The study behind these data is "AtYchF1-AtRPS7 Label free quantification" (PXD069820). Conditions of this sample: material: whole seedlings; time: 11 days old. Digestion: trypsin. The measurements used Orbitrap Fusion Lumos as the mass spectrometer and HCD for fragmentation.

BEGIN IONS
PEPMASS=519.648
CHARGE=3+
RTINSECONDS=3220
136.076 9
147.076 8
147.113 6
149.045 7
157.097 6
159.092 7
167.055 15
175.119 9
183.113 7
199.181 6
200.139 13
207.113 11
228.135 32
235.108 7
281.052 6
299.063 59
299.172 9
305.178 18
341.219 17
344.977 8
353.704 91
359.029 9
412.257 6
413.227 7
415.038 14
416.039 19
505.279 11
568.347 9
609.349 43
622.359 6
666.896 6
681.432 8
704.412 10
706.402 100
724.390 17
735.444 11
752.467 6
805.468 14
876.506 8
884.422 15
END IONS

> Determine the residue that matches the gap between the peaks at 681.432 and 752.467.
The observed gap, 71.035, agrees with the residue mass of alanine (A), 71.037.

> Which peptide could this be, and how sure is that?
LNLLNLAVPPVTHR
Estimated probability: 99%

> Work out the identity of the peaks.
ion	m/z
y1	175.119
a2	200.139
b2	228.135
int(NLA)	299.172
y5²⁺	305.178
b3	341.219
y6²⁺	353.704
int(LNLA)	412.257
y3	413.227
b5	568.347
y5	609.349
b6	681.432
y6	706.402
b7-NH3	735.444
b7	752.467
y7	805.468
y8	876.506

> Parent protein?
Beta-glucosidase 42 (BGLU42, Q9FIW4), residues 5 to 18 (shared; other genes: 3).